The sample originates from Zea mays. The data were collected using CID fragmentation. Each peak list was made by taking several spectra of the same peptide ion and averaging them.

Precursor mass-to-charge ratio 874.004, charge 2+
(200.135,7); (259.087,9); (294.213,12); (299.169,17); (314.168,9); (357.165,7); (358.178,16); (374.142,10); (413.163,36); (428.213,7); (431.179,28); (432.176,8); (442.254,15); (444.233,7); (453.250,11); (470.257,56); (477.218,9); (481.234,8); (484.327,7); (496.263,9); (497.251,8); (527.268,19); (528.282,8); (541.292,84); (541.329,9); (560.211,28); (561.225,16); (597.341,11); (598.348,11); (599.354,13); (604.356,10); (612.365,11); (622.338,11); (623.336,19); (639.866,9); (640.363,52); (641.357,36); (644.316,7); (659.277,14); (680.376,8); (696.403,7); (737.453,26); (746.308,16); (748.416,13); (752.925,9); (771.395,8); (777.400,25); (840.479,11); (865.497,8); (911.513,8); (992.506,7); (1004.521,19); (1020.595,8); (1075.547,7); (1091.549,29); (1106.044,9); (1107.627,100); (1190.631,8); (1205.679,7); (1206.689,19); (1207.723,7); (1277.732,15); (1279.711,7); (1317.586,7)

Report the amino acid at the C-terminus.
Lysine, i.e. K.

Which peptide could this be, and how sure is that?
EINLAVPVAIEKPPEK (very high, 98%)

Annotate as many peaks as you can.
int(NLA) = 299.169; int(AIE) = 314.168; b3 = 357.165; a4 = 442.254; b4 = 470.257; b5 = 541.292; y5 = 598.348; a6 = 612.365; b6-H2O = 622.338; b6-NH3 = 623.336; b6 = 640.363; b6 isotope = 641.357; y14²⁺ = 752.925; y7 = 840.479; precursor-NH3²⁺ = 865.497; y8 = 911.513; b10 = 1020.595; y10 = 1107.627; y11 = 1206.689; b12 = 1277.732

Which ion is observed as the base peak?
mz=1107.627; ion=y10; description=the last 10 residues (PVAIEKPPEK), charge 1+

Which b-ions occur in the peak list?
b3, b4, b5, b6, b10 and b12.